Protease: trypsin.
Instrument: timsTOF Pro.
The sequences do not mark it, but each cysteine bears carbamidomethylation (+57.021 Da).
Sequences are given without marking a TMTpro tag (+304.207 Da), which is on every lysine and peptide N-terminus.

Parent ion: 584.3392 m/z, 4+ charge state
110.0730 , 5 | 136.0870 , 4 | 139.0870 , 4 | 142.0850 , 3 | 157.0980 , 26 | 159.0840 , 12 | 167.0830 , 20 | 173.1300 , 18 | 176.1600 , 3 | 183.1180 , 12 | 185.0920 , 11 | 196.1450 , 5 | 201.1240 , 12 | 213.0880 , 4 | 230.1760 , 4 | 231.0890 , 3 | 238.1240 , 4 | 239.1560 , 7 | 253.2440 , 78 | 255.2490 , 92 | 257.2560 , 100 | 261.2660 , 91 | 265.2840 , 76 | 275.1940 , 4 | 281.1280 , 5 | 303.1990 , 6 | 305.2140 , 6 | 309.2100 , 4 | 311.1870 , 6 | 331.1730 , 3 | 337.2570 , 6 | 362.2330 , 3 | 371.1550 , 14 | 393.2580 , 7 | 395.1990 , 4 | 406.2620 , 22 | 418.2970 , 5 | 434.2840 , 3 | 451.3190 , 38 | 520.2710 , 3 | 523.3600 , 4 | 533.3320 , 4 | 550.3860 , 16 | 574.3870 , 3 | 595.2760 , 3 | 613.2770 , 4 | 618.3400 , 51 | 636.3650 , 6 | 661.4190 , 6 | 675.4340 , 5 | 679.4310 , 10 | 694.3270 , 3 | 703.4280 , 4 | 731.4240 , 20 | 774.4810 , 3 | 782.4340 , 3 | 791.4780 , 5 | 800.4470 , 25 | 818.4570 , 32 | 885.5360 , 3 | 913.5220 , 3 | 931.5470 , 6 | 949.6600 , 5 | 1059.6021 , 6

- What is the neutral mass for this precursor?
  It is 2333.328 Da, since (m/z − 1.00728) × 4 gives that value.

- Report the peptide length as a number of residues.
  Residue count: 16.

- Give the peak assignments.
  y1 451.3190, y2 550.3860, y3 679.4310, b1 406.2620, b3 618.3400, b4 731.4240, b5 818.4570, b6 931.5470, b7 1059.6021, y3-H2O 661.4190, b5-H2O 800.4470, b6-H2O 913.5220, a4 703.4280, PSAD internal 371.1550, whole tag 305.2140

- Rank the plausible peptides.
  TPDLSIQLPSADLEVK, probability 0.99

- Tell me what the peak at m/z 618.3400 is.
  The peak at m/z 618.3400 is the ion b3, which here means the first 3 residues (TPD), charge 1+.

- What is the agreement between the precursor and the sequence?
  That is an error of -2.7 ppm, since the calculated m/z is 584.3408.

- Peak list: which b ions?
  b1, b3, b4, b5, b6 and b7.